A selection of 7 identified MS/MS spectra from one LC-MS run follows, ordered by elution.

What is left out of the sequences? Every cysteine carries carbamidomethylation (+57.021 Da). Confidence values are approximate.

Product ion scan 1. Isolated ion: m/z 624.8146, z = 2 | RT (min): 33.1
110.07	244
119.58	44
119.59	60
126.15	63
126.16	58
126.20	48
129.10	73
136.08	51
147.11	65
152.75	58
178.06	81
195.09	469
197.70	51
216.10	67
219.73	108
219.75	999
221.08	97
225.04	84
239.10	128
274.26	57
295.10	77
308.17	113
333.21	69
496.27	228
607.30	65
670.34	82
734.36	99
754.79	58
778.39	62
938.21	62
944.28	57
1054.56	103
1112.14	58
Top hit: GHLYGTSAESVK
Chance of being right: 90%
Also possible: -
Precursor error: +0.0 ppm
Ion assignments:
110.07	244	immonium H
119.58	44	unassigned
119.59	60	unassigned
126.15	63	unassigned
126.16	58	unassigned
126.20	48	unassigned
129.10	73	y1-H2O
136.08	51	immonium Y
147.11	65	y1
152.75	58	unassigned
178.06	81	unassigned
195.09	469	b2
197.70	51	unassigned
216.10	67	unassigned
219.73	108	unassigned
219.75	999	unassigned
221.08	97	unassigned
225.04	84	unassigned
239.10	128	unassigned
274.26	57	unassigned
295.10	77	unassigned
308.17	113	b3
333.21	69	y3
496.27	228	unassigned
607.30	65	unassigned
670.34	82	unassigned
734.36	99	unassigned
754.79	58	unassigned
778.39	62	y8
938.21	62	unassigned
944.28	57	unassigned
1054.56	103	unassigned
1112.14	58	unassigned

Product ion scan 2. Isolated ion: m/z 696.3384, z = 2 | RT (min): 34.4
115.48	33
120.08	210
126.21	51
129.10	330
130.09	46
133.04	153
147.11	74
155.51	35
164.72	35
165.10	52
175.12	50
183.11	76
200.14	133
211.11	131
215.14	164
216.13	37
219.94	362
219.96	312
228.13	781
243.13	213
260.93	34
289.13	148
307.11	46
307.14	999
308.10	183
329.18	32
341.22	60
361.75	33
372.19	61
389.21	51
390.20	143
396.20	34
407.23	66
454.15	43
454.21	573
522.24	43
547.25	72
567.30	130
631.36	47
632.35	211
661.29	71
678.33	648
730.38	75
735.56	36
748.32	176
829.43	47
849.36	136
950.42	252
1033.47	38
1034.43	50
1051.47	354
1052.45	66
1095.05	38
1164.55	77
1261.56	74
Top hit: LNITTTSNGNNDK
Chance of being right: 90%
Also possible: -
Precursor error: -4.7 ppm
Ion assignments:
115.48	33	unassigned
120.08	210	unassigned
126.21	51	unassigned
129.10	330	y1-H2O
130.09	46	y1-NH3
133.04	153	unassigned
147.11	74	y1
155.51	35	unassigned
164.72	35	unassigned
165.10	52	unassigned
175.12	50	unassigned
183.11	76	unassigned
200.14	133	a2
211.11	131	b2-NH3
215.14	164	unassigned
216.13	37	unassigned
219.94	362	unassigned
219.96	312	unassigned
228.13	781	b2
243.13	213	unassigned
260.93	34	unassigned
289.13	148	unassigned
307.11	46	unassigned
307.14	999	unassigned
308.10	183	unassigned
329.18	32	int NIT
341.22	60	b3
361.75	33	unassigned
372.19	61	unassigned
389.21	51	unassigned
390.20	143	unassigned
396.20	34	unassigned
407.23	66	unassigned
454.15	43	unassigned
454.21	573	unassigned
522.24	43	unassigned
547.25	72	y5
567.30	130	unassigned
631.36	47	unassigned
632.35	211	unassigned
661.29	71	y6
678.33	648	unassigned
730.38	75	unassigned
735.56	36	unassigned
748.32	176	y7
829.43	47	unassigned
849.36	136	y8
950.42	252	y9
1033.47	38	y10-H2O
1034.43	50	y10-NH3
1051.47	354	y10
1052.45	66	unassigned
1095.05	38	unassigned
1164.55	77	y11
1261.56	74	y12-NH3

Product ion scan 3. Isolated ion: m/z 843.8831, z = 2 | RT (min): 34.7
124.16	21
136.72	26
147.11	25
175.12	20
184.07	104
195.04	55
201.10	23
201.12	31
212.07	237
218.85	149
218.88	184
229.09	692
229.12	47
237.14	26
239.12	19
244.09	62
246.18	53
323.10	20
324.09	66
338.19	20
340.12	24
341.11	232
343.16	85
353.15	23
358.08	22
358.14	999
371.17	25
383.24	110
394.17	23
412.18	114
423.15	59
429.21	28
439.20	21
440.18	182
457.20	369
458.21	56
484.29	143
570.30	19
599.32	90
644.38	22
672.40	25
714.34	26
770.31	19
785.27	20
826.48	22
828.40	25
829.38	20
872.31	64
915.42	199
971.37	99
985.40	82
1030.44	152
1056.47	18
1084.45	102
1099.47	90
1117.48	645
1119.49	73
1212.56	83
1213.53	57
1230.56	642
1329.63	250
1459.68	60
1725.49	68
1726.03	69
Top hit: NNEVISDSNDDTHVK
Chance of being right: 99%
Also possible: -
Precursor error: +1.4 ppm
Ion assignments:
124.16	21	unassigned
136.72	26	unassigned
147.11	25	y1
175.12	20	unassigned
184.07	104	unassigned
195.04	55	unassigned
201.10	23	a2
201.12	31	int IS
212.07	237	b2-NH3
218.85	149	unassigned
218.88	184	unassigned
229.09	692	b2
229.12	47	int EV
237.14	26	int HV
239.12	19	int TH
244.09	62	int NE
246.18	53	y2
323.10	20	unassigned
324.09	66	unassigned
338.19	20	int THV
340.12	24	b3-H2O
341.11	232	b3-NH3
343.16	85	int NEV
353.15	23	unassigned
358.08	22	unassigned
358.14	999	b3
371.17	25	unassigned
383.24	110	y3
394.17	23	unassigned
412.18	114	unassigned
423.15	59	unassigned
429.21	28	a4
439.20	21	b4-H2O
440.18	182	b4-NH3
457.20	369	b4
458.21	56	y8²⁺
484.29	143	y4
570.30	19	unassigned
599.32	90	y5
644.38	22	unassigned
672.40	25	unassigned
714.34	26	y6
770.31	19	unassigned
785.27	20	unassigned
826.48	22	unassigned
828.40	25	unassigned
829.38	20	unassigned
872.31	64	unassigned
915.42	199	y8
971.37	99	unassigned
985.40	82	unassigned
1030.44	152	y9
1056.47	18	unassigned
1084.45	102	unassigned
1099.47	90	y10-H2O
1117.48	645	y10
1119.49	73	unassigned
1212.56	83	unassigned
1213.53	57	y11-NH3
1230.56	642	y11
1329.63	250	y12
1459.68	60	unassigned
1725.49	68	unassigned
1726.03	69	unassigned

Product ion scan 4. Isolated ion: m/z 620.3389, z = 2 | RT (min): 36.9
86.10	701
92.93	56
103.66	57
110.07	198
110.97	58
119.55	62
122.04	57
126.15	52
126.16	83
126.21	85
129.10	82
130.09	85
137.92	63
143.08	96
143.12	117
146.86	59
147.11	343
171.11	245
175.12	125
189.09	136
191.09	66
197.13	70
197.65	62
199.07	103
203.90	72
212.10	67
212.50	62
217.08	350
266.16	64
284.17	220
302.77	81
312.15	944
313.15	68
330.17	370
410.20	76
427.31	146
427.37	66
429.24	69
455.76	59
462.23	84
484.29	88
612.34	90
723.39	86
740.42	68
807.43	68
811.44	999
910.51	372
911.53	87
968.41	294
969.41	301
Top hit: DTIVAQQSLHK
Chance of being right: 99%
Also possible: -
Precursor error: +1.1 ppm
Ion assignments:
86.10	701	immonium L/I
92.93	56	unassigned
103.66	57	unassigned
110.07	198	immonium H
110.97	58	unassigned
119.55	62	unassigned
122.04	57	unassigned
126.15	52	unassigned
126.16	83	unassigned
126.21	85	unassigned
129.10	82	y1-H2O
130.09	85	y1-NH3
137.92	63	unassigned
143.08	96	unassigned
143.12	117	int VA-CO
146.86	59	unassigned
147.11	343	y1
171.11	245	int VA
175.12	125	unassigned
189.09	136	a2
191.09	66	unassigned
197.13	70	unassigned
197.65	62	unassigned
199.07	103	b2-H2O
203.90	72	unassigned
212.10	67	unassigned
212.50	62	unassigned
217.08	350	b2
266.16	64	y2-H2O
284.17	220	y2
302.77	81	unassigned
312.15	944	b3-H2O
313.15	68	unassigned
330.17	370	b3
410.20	76	unassigned
427.31	146	unassigned
427.37	66	unassigned
429.24	69	b4
455.76	59	y8²⁺
462.23	84	unassigned
484.29	88	y4
612.34	90	unassigned
723.39	86	unassigned
740.42	68	unassigned
807.43	68	unassigned
811.44	999	y7
910.51	372	y8
911.53	87	unassigned
968.41	294	unassigned
969.41	301	unassigned

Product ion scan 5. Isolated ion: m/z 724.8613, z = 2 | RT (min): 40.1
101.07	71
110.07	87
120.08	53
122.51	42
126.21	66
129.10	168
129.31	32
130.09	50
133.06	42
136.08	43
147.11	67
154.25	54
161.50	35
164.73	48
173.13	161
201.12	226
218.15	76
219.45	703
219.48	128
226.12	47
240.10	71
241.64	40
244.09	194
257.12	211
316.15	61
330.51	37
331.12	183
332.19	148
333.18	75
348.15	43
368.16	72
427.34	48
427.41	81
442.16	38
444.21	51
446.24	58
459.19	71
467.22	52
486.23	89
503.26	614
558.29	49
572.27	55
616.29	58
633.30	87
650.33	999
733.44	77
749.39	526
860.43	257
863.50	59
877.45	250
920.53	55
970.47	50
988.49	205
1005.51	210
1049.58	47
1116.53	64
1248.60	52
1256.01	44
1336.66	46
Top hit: ISDQQQVFGNNAK
Chance of being right: 99%
Also possible: -
Precursor error: +1.7 ppm
Ion assignments:
101.07	71	immonium Q
110.07	87	unassigned
120.08	53	immonium F
122.51	42	unassigned
126.21	66	unassigned
129.10	168	y1-H2O
129.31	32	unassigned
130.09	50	y1-NH3
133.06	42	unassigned
136.08	43	unassigned
147.11	67	y1
154.25	54	unassigned
161.50	35	unassigned
164.73	48	unassigned
173.13	161	a2
201.12	226	b2
218.15	76	y2
219.45	703	unassigned
219.48	128	unassigned
226.12	47	unassigned
240.10	71	unassigned
241.64	40	unassigned
244.09	194	int DQ
257.12	211	int QQ
316.15	61	b3
330.51	37	unassigned
331.12	183	int SDQ
332.19	148	y3
333.18	75	unassigned
348.15	43	unassigned
368.16	72	unassigned
427.34	48	unassigned
427.41	81	unassigned
442.16	38	unassigned
444.21	51	b4
446.24	58	y4
459.19	71	int SDQQ
467.22	52	unassigned
486.23	89	y5-NH3
503.26	614	y5
558.29	49	unassigned
572.27	55	b5
616.29	58	y11-NH3²⁺
633.30	87	y6-NH3
650.33	999	y6
733.44	77	unassigned
749.39	526	y7
860.43	257	y8-NH3
863.50	59	unassigned
877.45	250	y8
920.53	55	unassigned
970.47	50	unassigned
988.49	205	y9-NH3
1005.51	210	y9
1049.58	47	unassigned
1116.53	64	unassigned
1248.60	52	y11
1256.01	44	unassigned
1336.66	46	unassigned

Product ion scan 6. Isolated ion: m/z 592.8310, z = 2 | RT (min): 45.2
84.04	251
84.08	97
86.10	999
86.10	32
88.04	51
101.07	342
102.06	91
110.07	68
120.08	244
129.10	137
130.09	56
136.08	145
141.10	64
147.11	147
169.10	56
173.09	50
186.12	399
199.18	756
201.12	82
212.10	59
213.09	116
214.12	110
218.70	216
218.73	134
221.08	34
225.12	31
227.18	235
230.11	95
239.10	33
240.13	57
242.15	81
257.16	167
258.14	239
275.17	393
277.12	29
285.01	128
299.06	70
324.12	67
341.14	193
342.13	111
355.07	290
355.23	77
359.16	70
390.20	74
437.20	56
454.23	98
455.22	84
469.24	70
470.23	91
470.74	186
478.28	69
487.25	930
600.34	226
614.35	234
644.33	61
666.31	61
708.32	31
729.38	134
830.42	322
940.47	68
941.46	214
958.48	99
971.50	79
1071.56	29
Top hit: LLQTELPDQK
Chance of being right: 99%
Also possible: -
Precursor error: +2.2 ppm
Ion assignments:
84.04	251	immonium E-H2O
84.08	97	immonium K-NH3
86.10	999	immonium L/I
86.10	32	unassigned
88.04	51	immonium D
101.07	342	immonium Q
102.06	91	immonium E
110.07	68	unassigned
120.08	244	unassigned
129.10	137	y1-H2O
130.09	56	y1-NH3
136.08	145	unassigned
141.10	64	unassigned
147.11	147	y1
169.10	56	unassigned
173.09	50	unassigned
186.12	399	unassigned
199.18	756	a2
201.12	82	unassigned
212.10	59	int QT-H2O
213.09	116	int PD
214.12	110	unassigned
218.70	216	unassigned
218.73	134	unassigned
221.08	34	unassigned
225.12	31	unassigned
227.18	235	b2
230.11	95	int QT
239.10	33	unassigned
240.13	57	unassigned
242.15	81	int LQ
257.16	167	y2-H2O
258.14	239	y2-NH3
275.17	393	y2
277.12	29	unassigned
285.01	128	unassigned
299.06	70	unassigned
324.12	67	unassigned
341.14	193	int PDQ
342.13	111	unassigned
355.07	290	unassigned
355.23	77	b3
359.16	70	int QTE
390.20	74	y3
437.20	56	unassigned
454.23	98	int LPDQ
455.22	84	int ELPD
469.24	70	y4-H2O
470.23	91	y4-NH3
470.74	186	y8-H2O²⁺
478.28	69	unassigned
487.25	930	y4
600.34	226	y5
614.35	234	unassigned
644.33	61	unassigned
666.31	61	unassigned
708.32	31	unassigned
729.38	134	y6
830.42	322	y7
940.47	68	y8-H2O
941.46	214	y8-NH3
958.48	99	y8
971.50	79	unassigned
1071.56	29	y9

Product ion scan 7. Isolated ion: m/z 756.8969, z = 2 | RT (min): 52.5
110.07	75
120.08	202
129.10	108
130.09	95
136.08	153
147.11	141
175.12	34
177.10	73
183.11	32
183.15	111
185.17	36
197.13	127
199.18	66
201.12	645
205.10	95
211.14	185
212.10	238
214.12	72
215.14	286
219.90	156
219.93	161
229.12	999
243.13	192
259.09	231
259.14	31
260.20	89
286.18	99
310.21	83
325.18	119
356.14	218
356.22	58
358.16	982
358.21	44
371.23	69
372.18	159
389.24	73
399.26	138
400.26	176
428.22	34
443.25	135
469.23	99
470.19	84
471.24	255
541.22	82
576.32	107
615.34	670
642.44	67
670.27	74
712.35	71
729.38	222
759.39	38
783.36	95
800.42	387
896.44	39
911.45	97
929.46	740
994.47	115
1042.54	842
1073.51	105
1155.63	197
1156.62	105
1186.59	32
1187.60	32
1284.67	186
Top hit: VEEIIEANPEEIK
Chance of being right: 99%
Also possible: -
Precursor error: +4.9 ppm
Ion assignments:
110.07	75	unassigned
120.08	202	unassigned
129.10	108	y1-H2O
130.09	95	y1-NH3
136.08	153	unassigned
147.11	141	y1
175.12	34	unassigned
177.10	73	unassigned
183.11	32	unassigned
183.15	111	unassigned
185.17	36	unassigned
197.13	127	unassigned
199.18	66	unassigned
201.12	645	a2
205.10	95	unassigned
211.14	185	unassigned
212.10	238	int NP
214.12	72	unassigned
215.14	286	int EI-CO
219.90	156	unassigned
219.93	161	unassigned
229.12	999	b2
243.13	192	int EI
259.09	231	int EE
259.14	31	unassigned
260.20	89	y2
286.18	99	unassigned
310.21	83	unassigned
325.18	119	unassigned
356.14	218	int PEE
356.22	58	int EII
358.16	982	b3
358.21	44	unassigned
371.23	69	y3-H2O
372.18	159	int EEI
389.24	73	y3
399.26	138	unassigned
400.26	176	unassigned
428.22	34	int IEAN
443.25	135	a4
469.23	99	int PEEI
470.19	84	int NPEE
471.24	255	b4
541.22	82	unassigned
576.32	107	unassigned
615.34	670	y5
642.44	67	unassigned
670.27	74	unassigned
712.35	71	y6-NH3
729.38	222	y6
759.39	38	unassigned
783.36	95	unassigned
800.42	387	y7
896.44	39	unassigned
911.45	97	y8-H2O
929.46	740	y8
994.47	115	unassigned
1042.54	842	y9
1073.51	105	unassigned
1155.63	197	y10
1156.62	105	unassigned
1186.59	32	unassigned
1187.60	32	unassigned
1284.67	186	y11

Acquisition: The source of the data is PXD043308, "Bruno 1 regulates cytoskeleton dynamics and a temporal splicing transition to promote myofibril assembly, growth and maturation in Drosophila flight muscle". The material is from Drosophila melanogaster. Protease used: trypsin. Setup: Q Exactive HF, HCD.